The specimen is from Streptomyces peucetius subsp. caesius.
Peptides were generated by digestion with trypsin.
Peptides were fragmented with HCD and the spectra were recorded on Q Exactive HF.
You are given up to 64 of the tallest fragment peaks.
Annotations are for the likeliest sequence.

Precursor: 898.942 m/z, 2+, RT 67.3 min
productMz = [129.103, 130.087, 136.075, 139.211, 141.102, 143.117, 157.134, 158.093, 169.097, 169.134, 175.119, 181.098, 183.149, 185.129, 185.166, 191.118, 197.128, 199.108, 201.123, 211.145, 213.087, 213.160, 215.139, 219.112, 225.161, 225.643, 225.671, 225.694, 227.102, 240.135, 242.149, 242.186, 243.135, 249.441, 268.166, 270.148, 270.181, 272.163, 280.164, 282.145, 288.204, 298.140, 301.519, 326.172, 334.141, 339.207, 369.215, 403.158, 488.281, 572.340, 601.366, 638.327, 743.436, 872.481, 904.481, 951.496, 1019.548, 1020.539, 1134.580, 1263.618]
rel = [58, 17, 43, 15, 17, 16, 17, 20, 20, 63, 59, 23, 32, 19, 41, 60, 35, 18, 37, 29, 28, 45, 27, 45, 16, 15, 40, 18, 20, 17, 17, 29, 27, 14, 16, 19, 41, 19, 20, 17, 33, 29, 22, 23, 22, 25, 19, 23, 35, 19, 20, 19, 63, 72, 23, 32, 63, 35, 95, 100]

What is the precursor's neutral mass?
Result 1795.869 Da; calc: (m/z − 1.00728) × 2.

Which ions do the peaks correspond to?
158.093: y1-NH3, 175.119: y1, 191.118: a2, 219.112: b2, 288.204: y2, 334.141: b3, 403.158: b4-H2O, 488.281: y4, 601.366: y5, 743.436: y7, 872.481: y8, 1019.548: y9, 1134.580: y10, 1263.618: y11

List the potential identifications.
1. AFDSLEDFEAAIAELR [99%]

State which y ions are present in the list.
y1, y2, y4, y5, y7, y8, y9, y10 and y11.

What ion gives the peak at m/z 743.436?
Ion: y7. m/z: 743.436. Corresponds to the last 7 residues (AAIAELR), charge 1+.

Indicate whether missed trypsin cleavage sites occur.
No missed sites.